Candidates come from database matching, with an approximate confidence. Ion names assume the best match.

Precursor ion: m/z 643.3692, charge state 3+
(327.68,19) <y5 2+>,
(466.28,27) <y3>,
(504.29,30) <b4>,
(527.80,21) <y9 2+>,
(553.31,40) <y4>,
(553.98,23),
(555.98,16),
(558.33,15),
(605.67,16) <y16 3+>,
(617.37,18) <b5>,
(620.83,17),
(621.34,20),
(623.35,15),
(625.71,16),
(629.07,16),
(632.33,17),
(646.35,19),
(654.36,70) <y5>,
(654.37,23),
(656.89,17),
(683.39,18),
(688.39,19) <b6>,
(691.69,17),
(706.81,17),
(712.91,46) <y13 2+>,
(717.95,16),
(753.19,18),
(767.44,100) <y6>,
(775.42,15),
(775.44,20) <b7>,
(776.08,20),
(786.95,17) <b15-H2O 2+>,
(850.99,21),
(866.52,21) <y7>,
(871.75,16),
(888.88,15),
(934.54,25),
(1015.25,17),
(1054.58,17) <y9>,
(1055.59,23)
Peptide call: LDKFLASVSTVLTSKYR
Confidence in the match: tentative, 50%
Lower-ranked matches: LDKFIASVSTVLTSKYR (tentative, 50%)
Neutral mass: 1927.086 Da

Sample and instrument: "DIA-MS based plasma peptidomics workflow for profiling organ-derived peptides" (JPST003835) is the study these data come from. Origin (species): Mus musculus. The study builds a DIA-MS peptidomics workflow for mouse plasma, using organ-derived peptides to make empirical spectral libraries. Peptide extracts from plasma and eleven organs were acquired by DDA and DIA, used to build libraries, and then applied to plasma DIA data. Undigested sample; no protease applied. Measured on timsTOF HT.